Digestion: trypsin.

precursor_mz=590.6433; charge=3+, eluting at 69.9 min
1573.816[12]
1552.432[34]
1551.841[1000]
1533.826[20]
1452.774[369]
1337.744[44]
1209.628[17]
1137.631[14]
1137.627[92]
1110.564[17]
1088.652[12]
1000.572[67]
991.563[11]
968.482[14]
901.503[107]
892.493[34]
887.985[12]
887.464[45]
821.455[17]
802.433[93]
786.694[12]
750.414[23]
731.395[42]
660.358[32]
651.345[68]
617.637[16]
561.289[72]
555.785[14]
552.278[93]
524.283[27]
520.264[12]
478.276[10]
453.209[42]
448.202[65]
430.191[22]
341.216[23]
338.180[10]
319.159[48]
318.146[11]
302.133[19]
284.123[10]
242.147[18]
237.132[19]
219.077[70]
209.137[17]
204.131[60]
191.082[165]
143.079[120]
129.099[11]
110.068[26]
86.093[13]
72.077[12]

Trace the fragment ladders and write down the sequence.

In neutral form, the 3+ precursor at m/z 590.6433 has a mass of 1768.908 Da.

y ions: C-terminus first, starting mass water plus a proton (19.018):
y2 204.131: +185.113 = possibly G + K (order not shown)
y3 319.159: +115.028 = D
y4 448.202: +129.043 = E
y5 561.289: +113.087 = L/I
y6 660.358: +99.069 = V
y7 731.395: +71.037 = A
y8 802.433: +71.038 = A
y9 901.503: +99.070 = V
y10 1000.572: +99.069 = V
y11 1137.627: +137.055 = H
y13 1337.744: +200.117 = possibly L/I + S, or T + V (order not shown)
y14 1452.774: +115.030 = D
y15 1551.841: +99.067 = V
From the final y ion to the whole peptide (MH+): 218.07 = possibly A + M(+15.99), or M + S (order not shown)

Series: b; read from: N-terminus; start: a proton (1.007):
b2 219.077: +218.070 = possibly A + M(+15.99), or M + S (order not shown)
b3 318.146: +99.069 = V
b 968.482: +650.336 = residues not identified by this step
b 1110.564: +142.082 = possibly A + A
b 1209.628: +99.064 = V

So far the sequence reads (218.070 Da)VD(200.117 Da)HVVAAVLED(185.113 Da), with masses in place of the unread parts. Leu and Ile weigh the same, so both are written L.

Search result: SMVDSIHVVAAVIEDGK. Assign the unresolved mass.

218.070 = SM (calculated 218.073)
200.117 = SI (calculated 200.116)
185.113 = GK (calculated 185.116)
Whole peptide: calculated 1768.903 Da, measured 1768.908.

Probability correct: 99%
Ions assigned: [(191.082, "a2"), (204.131, "y2"), (219.077, "b2"), (302.133, "y3-NH3"), (318.146, "b3"), (319.159, "y3"), (338.180, "internal-SIH"), (430.191, "y4-H2O"), (448.202, "y4"), (453.209, "internal-DSIH"), (520.264, "b10²⁺"), (555.785, "b11²⁺"), (561.289, "y5"), (660.358, "y6"), (731.395, "y7"), (802.433, "y8"), (901.503, "y9"), (968.482, "b9"), (1000.572, "y10"), (1110.564, "b11"), (1137.627, "y11"), (1209.628, "b12"), (1337.744, "y13"), (1452.774, "y14"), (1533.826, "y15-H2O"), (1551.841, "y15")]